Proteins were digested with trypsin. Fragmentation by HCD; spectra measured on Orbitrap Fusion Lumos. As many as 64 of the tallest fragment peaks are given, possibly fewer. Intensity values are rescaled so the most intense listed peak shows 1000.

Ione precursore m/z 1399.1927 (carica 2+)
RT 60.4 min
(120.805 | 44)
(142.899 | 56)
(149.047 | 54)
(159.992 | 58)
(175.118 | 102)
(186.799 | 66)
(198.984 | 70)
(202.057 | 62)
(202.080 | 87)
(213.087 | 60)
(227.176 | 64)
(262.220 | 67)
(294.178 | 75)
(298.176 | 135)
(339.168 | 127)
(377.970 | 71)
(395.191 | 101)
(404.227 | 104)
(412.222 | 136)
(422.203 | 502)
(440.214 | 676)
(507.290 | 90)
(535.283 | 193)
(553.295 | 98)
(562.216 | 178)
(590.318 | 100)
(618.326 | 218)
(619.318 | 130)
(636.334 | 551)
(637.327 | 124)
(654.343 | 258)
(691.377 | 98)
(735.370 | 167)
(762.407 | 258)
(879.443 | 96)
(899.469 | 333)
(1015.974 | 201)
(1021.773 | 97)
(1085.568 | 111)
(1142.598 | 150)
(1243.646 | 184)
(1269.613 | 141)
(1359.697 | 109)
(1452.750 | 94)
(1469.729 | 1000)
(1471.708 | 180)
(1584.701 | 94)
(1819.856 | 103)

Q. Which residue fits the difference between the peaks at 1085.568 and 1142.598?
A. gap=57.030; residue=glycine (G); residue mass=57.021

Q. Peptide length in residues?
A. It contains 27 residues.

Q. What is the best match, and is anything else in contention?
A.
1) (-17.03)-QLNTITLPDFSDPETGSVHATSVAASR, firm

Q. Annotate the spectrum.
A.
* 175.12 = y1
* 213.09 = PD internal
* 339.17 = b3
* 404.23 = y4
* 412.22 = a4
* 422.20 = b4-H2O
* 440.21 = b4
* 535.28 = b5-H2O
* 553.30 = b5
* 562.22 = PDFSD internal
* 590.32 = y6
* 636.33 = b6-H2O
* 637.33 = b6-NH3
* 654.34 = b6
* 691.38 = y7
* 735.37 = y15²⁺
* 762.41 = y8
* 899.47 = y9
* 1015.97 = y20²⁺
* 1085.57 = y11
* 1142.60 = y12
* 1243.65 = y13
* 1469.73 = y15

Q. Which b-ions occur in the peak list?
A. b3, b4, b5 and b6.

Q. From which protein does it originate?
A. Tetratricopeptide repeat protein 7B (Ttc7b, E9Q6P5), residues 641 to 667.

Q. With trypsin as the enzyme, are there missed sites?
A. Missed sites: 0.

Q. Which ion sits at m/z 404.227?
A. m/z 404.227 is due to y4, that is, the last 4 residues (AASR), charge 1+.